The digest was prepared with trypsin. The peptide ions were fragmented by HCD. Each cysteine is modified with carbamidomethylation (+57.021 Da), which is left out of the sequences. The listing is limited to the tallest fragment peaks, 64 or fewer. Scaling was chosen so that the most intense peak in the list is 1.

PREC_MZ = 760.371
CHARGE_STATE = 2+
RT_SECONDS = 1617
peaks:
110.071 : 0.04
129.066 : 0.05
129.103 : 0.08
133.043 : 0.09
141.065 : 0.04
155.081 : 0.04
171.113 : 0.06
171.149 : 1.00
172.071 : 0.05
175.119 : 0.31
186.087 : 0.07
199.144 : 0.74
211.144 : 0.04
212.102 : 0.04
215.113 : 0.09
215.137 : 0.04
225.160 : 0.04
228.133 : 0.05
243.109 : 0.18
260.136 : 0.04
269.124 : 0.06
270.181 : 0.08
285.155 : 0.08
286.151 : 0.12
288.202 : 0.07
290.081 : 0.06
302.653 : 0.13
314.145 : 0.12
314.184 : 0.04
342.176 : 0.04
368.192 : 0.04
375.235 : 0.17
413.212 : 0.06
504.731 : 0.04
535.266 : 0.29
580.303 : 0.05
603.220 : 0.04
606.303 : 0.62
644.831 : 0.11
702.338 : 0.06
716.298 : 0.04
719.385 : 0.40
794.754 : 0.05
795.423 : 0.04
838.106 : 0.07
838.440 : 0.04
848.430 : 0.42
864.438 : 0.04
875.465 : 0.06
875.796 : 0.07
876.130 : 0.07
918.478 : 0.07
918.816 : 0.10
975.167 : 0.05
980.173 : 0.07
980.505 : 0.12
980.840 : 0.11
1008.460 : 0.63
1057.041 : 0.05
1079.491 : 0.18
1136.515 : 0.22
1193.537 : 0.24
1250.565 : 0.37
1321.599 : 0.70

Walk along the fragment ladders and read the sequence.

The 2+ precursor ion, m/z 760.371, has neutral mass 1518.727 Da.

Stepping through the y ions from the C-terminus, beginning from water plus a proton (19.018):
y1 175.119: +156.101 = R
y2 288.202: +113.083 = L/I
y3 375.235: +87.033 = S
y4 535.266: +160.031 = C(+57.02)
y5 606.303: +71.037 = A
y6 719.385: +113.082 = L/I
y7 848.430: +129.045 = E
y8 1008.460: +160.030 = C(+57.02)
y9 1079.491: +71.031 = A
y10 1136.515: +57.024 = G
y11 1193.537: +57.022 = G
y12 1250.565: +57.028 = G
y13 1321.599: +71.034 = A
What remains between the final y ion and the whole peptide (MH+)? 198.14 = a mass that would fit V + V

Reading from the N-terminal end, the b series starts at a proton (1.007):
b2 199.144: +198.137 = a mass that would fit V + V
b3 270.181: +71.037 = A

The steps fix {198.137}AGGGACELACSLR, where a mass stands for residues that they leave open. Mass does not tell L from I, so L stands for either.

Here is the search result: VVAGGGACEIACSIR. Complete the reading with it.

198.137 = VV (calculated 198.137)
Peptide mass: 1518.728 Da (calculated).

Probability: 99%
Matched peaks:
- 129.066: internal-AG
- 133.043: Imm-C(cam)
- 171.113: internal-VA
- 171.149: a2
- 172.071: internal-GGG
- 175.119: y1
- 186.087: internal-AGG
- 199.144: b2
- 228.133: internal-VAG
- 243.109: internal-AGGG
- 270.181: b3
- 285.155: internal-VAGG
- 288.202: y2
- 290.081: internal-CE
- 375.235: y3
- 504.731: y8²⁺
- 535.266: y4
- 606.303: y5
- 719.385: y6
- 848.430: y7
- 1008.460: y8
- 1079.491: y9
- 1136.515: y10
- 1193.537: y11
- 1250.565: y12
- 1321.599: y13